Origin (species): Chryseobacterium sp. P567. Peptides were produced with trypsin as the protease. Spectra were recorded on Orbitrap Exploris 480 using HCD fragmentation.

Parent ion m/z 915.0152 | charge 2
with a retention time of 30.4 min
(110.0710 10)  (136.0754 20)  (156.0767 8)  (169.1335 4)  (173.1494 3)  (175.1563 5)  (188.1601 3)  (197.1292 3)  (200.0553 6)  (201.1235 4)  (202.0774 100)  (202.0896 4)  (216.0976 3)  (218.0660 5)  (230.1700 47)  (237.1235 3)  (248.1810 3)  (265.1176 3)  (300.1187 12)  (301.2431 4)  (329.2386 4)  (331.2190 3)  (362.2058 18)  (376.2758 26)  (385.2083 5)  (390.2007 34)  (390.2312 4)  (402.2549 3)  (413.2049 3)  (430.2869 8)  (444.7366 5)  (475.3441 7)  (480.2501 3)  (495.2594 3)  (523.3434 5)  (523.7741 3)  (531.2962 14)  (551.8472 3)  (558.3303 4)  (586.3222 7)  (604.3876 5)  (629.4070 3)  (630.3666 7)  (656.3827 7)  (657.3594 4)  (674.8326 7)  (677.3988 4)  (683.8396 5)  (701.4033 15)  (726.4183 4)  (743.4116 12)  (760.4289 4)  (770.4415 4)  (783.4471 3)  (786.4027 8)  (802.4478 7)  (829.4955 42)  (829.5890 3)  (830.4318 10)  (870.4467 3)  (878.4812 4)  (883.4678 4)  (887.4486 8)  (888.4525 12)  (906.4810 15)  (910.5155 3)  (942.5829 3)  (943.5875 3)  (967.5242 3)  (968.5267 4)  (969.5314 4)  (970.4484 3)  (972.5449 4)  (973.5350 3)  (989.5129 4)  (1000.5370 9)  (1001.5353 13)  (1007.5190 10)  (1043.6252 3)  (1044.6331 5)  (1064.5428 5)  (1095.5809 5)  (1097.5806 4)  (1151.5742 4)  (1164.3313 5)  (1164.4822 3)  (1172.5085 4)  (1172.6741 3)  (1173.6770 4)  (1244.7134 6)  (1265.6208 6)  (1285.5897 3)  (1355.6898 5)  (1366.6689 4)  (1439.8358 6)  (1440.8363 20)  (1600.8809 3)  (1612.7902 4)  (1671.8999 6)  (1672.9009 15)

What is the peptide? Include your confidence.
[TMT6plex]-C[Carbamidomethyl]PVAETLPQEVK[TMT6plex] (confidence 0.99)

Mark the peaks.
| m/z | ion |
|---|---|
| 230.1700 | intact tag |
| 362.2058 | a1 |
| 376.2758 | y1 |
| 390.2007 | b1 |
| 475.3441 | y2 |
| 558.3303 | a3 |
| 586.3222 | b3 |
| 604.3876 | y3 |
| 657.3594 | b4 |
| 786.4027 | b5 |
| 829.4955 | y5 |
| 887.4486 | b6 |
| 942.5829 | y6 |
| 943.5875 | y6 13C |
| 972.5449 | a7 |
| 1000.5370 | b7 |
| 1043.6252 | y7 |
| 1097.5806 | b8 |
| 1172.6741 | y8 |
| 1173.6770 | y8 13C |
| 1439.8358 | y11 |

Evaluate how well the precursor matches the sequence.
By calculation the m/z is 915.0158, which means an error of -0.6 ppm.

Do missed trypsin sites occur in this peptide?
Zero.